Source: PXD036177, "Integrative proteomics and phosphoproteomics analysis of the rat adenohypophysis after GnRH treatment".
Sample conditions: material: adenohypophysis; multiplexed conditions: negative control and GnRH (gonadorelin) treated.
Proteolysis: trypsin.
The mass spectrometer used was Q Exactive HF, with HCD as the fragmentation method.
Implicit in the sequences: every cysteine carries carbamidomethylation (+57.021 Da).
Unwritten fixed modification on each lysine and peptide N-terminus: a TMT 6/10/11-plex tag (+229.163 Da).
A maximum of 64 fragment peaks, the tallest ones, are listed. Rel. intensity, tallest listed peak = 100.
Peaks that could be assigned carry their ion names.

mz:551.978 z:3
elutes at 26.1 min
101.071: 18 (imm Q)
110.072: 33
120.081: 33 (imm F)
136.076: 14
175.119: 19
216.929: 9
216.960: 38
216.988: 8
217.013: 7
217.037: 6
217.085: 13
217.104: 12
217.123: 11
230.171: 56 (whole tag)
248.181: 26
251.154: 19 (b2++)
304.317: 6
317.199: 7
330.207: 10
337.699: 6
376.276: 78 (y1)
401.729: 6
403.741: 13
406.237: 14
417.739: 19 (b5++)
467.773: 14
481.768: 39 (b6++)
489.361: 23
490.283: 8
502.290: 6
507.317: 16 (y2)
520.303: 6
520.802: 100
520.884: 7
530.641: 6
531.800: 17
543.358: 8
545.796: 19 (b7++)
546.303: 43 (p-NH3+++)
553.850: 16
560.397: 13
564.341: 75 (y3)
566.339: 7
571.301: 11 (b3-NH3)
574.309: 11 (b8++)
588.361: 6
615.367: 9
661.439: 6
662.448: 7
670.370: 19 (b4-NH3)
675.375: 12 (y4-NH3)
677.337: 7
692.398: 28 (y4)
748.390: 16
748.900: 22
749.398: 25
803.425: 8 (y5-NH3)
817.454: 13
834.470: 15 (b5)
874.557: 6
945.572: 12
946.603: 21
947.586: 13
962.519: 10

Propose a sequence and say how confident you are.
RN[+0.9840]SVFQQGMK (high)

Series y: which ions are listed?
y1, y2, y3 and y4.

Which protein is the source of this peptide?
Sodium/potassium-transporting ATPase subunit alpha-1 (Atp1a1, P06685), residues 941 to 950 (other genes whose proteins hold it: 3).